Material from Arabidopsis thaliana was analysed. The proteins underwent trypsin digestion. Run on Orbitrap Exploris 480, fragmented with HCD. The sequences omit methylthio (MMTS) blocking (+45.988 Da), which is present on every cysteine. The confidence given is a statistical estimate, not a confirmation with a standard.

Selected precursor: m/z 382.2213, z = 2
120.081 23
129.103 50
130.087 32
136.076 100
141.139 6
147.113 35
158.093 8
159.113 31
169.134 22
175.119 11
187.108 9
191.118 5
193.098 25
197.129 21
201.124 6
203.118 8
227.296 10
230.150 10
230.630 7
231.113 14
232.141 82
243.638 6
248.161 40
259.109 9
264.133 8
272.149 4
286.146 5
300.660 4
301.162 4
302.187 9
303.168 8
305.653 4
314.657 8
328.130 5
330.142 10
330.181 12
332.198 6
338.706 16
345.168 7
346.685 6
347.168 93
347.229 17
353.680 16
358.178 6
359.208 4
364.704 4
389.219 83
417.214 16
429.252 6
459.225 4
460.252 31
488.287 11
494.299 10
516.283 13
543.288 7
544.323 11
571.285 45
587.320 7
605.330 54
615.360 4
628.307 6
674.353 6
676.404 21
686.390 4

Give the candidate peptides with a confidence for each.
SVT(-h2o)FVTK
Posterior probability: 90%

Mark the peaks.
120.081 imm(F), 129.103 y1-H2O, 130.087 y1-NH3, 147.113 y1, 159.113 a2, 187.108 b2, 230.150 y2-H2O, 248.161 y2, 330.181 int(VT(-h2o)F), 338.706 y6++, 347.229 y3, 389.219 a4, 417.214 b4, 429.252 int(VT(-h2o)FV), 488.287 a5, 494.299 y4, 516.283 b5, 676.404 y6

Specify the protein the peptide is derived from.
Nitrilase 1 (NIT1, P32961), residues 330 to 336; number of other genes with the same peptide: 2.